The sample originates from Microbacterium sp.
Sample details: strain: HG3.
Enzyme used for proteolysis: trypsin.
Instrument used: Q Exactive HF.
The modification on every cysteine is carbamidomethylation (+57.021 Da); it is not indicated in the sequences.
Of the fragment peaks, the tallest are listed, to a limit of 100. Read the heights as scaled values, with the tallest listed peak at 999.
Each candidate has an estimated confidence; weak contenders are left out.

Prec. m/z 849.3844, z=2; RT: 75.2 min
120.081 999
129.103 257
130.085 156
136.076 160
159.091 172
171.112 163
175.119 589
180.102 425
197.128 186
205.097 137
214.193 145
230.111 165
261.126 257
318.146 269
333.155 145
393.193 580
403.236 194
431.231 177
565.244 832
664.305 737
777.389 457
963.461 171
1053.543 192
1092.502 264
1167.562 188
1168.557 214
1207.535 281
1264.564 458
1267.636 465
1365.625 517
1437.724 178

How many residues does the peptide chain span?
The peptide is 15 residues long.

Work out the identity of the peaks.
ion	m/z
immonium F	120.081
immonium W	159.091
y1	175.119
b2	205.097
internal-QT	230.111
b3	333.155
y3	393.193
y5	565.244
y6	664.305
y7	777.389
y8	963.461
y9	1092.502
y10	1207.535
y11	1264.564
y12	1365.625

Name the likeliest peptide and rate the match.
FGQTGDEWLVGDSMR (very strong, 99%)

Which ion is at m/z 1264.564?
For m/z 1264.564, the assignment is y11: the last 11 residues (GDEWLVGDSMR), charge 1+.

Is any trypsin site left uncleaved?
No missed cleavages.

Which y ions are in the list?
y1, y3, y5, y6, y7, y8, y9, y10, y11 and y12.